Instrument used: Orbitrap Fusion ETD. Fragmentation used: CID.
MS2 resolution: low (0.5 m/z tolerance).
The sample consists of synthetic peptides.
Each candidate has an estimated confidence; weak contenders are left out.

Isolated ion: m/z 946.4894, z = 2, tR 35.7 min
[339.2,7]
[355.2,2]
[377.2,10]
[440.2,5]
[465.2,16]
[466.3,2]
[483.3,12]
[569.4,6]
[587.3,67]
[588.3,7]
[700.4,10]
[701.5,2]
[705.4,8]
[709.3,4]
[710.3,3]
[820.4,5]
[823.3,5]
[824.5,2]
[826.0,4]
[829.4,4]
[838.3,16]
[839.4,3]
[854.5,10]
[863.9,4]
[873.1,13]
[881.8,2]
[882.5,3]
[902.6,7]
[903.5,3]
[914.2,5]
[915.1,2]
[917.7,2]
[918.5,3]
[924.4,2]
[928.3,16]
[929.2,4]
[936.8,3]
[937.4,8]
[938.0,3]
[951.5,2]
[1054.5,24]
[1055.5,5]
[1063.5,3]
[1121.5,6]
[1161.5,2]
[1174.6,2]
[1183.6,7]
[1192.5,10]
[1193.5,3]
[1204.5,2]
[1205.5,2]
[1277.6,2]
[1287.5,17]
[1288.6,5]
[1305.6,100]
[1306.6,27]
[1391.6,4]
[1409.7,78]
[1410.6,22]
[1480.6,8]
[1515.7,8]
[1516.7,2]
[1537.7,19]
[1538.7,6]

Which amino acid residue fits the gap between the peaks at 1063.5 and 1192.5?
The interval measures 129.0 and matches glutamate (E), residue mass 129.0.

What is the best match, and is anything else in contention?
SPGLGAPEEPQEIPLKTE (0.99)

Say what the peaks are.
355.2: b4
377.2: y3
465.2: b6-18
466.3: b6-18 M+1
483.3: b6
569.4: y5-18
587.3: y5
588.3: y5 M+1
700.4: y6
701.5: y6 M+1
705.4: y12(2+)
709.3: b8
820.4: b9-18
826.0: y15(2+)
829.4: y7
838.3: b9
839.4: b9 M+1
854.5: y16(2+)
873.1: b17(2+)
937.4: precursor-18(2+)
1054.5: y9
1055.5: y9 M+1
1063.5: b11
1174.6: b12-18
1183.6: y10
1192.5: b12
1193.5: b12 M+1
1277.6: a13
1287.5: b13-18
1305.6: b13
1306.6: b13 M+1
1391.6: y12-18
1409.7: y12
1410.6: y12 M+1
1480.6: y13
1515.7: b15
1516.7: b15 M+1
1537.7: y14
1538.7: y14 M+1